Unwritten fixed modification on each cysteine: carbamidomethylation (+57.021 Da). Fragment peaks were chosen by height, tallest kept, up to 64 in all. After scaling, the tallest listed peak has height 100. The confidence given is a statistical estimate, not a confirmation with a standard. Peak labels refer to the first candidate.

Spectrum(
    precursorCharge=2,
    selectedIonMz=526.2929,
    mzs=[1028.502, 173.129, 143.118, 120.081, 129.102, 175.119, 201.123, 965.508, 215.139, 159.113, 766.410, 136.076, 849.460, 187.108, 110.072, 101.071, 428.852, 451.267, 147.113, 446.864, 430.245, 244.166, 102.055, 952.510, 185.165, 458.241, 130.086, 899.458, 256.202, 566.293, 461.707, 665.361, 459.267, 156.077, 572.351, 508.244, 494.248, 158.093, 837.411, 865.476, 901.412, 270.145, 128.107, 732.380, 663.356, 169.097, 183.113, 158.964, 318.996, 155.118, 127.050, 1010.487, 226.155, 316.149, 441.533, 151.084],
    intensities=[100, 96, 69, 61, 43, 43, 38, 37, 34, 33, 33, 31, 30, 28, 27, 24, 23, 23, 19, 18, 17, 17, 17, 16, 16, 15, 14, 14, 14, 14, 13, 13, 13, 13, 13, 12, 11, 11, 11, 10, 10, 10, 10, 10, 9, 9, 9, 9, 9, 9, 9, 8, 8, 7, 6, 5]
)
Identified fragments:
Y immonium	136.076
y1-NH3	158.093
a2	159.113
b2-H2O	169.097
y1	175.119
b2	187.108
TVD internal	316.149
y3	451.267
y4	566.293
y5	665.361
y6	766.410
y7	865.476
y8	952.510
Possible peptides:
1. VSVTVDYIR (0.99)
Formula: C47H78N12O15
Mass error: +0.3 ppm
Matched intensity: 22%
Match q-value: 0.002
Protein match: Staphylococcal nuclease domain-containing protein 1 (Snd1, Q66X93)
Location: 414-422
Organism: Rattus norvegicus
Measured neutral mass: 1050.571 Da

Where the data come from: Derived from Rattus norvegicus. Sample conditions: method: nanoLC-MS/MS, data-dependent acquisition, label-free. The protease here was trypsin.